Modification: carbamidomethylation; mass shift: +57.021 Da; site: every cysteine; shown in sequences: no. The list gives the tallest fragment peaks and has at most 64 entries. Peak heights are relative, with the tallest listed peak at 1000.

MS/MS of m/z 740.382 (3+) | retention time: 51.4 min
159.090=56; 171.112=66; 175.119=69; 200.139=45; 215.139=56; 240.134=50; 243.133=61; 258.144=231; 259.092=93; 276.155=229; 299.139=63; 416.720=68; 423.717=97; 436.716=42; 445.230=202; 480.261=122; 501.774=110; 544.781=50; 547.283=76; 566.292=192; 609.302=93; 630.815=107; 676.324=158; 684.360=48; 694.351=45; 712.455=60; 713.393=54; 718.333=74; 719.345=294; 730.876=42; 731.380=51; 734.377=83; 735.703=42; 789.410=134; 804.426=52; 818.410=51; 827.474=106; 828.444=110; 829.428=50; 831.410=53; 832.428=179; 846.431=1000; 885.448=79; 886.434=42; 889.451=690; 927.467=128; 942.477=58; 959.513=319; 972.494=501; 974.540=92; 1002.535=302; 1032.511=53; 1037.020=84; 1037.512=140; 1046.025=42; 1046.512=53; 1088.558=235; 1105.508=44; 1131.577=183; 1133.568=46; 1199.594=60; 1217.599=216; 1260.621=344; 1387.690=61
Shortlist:
- RPYTSNLGLEEIGIERDEK - 0.99
Chemical formula: C95H155N27O34 | Calculated monoisotopic mass: 2218.1230 Da | Share of listed intensity explained: 79% | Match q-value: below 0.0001 | Species: Nasonia vitripennis | Observed mass: 2218.124 Da
Fragment annotation:
159.090=56 (?); 171.112=66 (int LG); 175.119=69 (?); 200.139=45 (?); 215.139=56 (int LE-CO); 240.134=50 (?); 243.133=61 (int LE); 258.144=231 (y2-H2O); 259.092=93 (int EE); 276.155=229 (y2); 299.139=63 (?); 416.720=68 (b7²⁺); 423.717=97 (y7²⁺); 436.716=42 (b8-NH3²⁺); 445.230=202 (b8²⁺); 480.261=122 (y8²⁺); 501.774=110 (b9²⁺); 544.781=50 (y9²⁺); 547.283=76 (y4); 566.292=192 (b10²⁺); 609.302=93 (y10²⁺); 630.815=107 (b11²⁺); 676.324=158 (y5); 684.360=48 (?); 694.351=45 (y12²⁺); 712.455=60 (?); 713.393=54 (?); 718.333=74 (?); 719.345=294 (b6); 730.876=42 (?); 731.380=51 (?); 734.377=83 (p-H2O³⁺); 735.703=42 (?); 789.410=134 (y6); 804.426=52 (?); 818.410=51 (?); 827.474=106 (?); 828.444=110 (?); 829.428=50 (?); 831.410=53 (?); 832.428=179 (b7); 846.431=1000 (y7); 885.448=79 (?); 886.434=42 (?); 889.451=690 (b8); 927.467=128 (?); 942.477=58 (?); 959.513=319 (y8); 972.494=501 (b17²⁺); 974.540=92 (a9); 1002.535=302 (b9); 1032.511=53 (?); 1037.020=84 (b18²⁺); 1037.512=140 (?); 1046.025=42 (?); 1046.512=53 (?); 1088.558=235 (y9); 1105.508=44 (?); 1131.577=183 (b10); 1133.568=46 (?); 1199.594=60 (y10-H2O); 1217.599=216 (y10); 1260.621=344 (b11); 1387.690=61 (?)

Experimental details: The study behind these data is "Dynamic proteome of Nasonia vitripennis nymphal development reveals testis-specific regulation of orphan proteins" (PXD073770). Sample organism: Nasonia vitripennis. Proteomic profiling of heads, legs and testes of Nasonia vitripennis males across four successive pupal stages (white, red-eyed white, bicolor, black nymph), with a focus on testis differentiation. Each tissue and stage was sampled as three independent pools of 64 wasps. The enzyme used for digestion was trypsin. The mass spectrometer used for acquisition was Q Exactive HF.